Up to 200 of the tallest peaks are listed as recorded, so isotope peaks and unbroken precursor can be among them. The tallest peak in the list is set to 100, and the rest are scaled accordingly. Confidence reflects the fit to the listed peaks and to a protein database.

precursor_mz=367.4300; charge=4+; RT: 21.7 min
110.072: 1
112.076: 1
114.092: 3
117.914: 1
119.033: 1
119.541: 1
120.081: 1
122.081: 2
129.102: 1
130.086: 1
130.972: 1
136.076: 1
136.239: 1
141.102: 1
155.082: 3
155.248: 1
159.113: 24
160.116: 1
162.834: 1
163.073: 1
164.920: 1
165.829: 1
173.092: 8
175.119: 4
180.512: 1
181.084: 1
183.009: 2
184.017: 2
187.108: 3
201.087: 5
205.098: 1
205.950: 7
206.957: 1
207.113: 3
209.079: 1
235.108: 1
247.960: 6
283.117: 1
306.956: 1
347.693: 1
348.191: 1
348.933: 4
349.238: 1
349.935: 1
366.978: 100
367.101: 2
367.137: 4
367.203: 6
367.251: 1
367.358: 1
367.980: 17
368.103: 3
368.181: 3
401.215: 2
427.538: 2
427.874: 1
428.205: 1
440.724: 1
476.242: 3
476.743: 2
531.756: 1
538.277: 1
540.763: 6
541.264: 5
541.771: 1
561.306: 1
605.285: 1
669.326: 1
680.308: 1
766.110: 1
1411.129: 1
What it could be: {"SVAEEAADRHPER": 0.99}
Formula: C59H95N21O23
Monoisotopic mass: 1465.6910 Da
Mass error: -0.1 ppm
Share of listed intensity explained: 28%
Bond coverage: 9 of 12
Precursor neutral mass: 1465.691 Da
Peak assignments:
110.072	H immonium
159.113	a2+
160.116	a2+ iso1
173.092	internal AE-CO
175.119	y1+
187.108	b2+
201.087	internal AE
347.693	y5++
348.191	y5++ iso1
401.215	y3+
427.538	y11+++
427.874	y11+++ iso1
428.205	y11+++ iso2
440.724	y7++
476.242	y8++
476.743	y8++ iso1
531.756	y9-H2O++
538.277	y4+
540.763	y9++
541.264	y9++ iso1
541.771	y9++ iso2
605.285	y10++

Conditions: Taxonomy: Homo sapiens. The fragmentation method was HCD.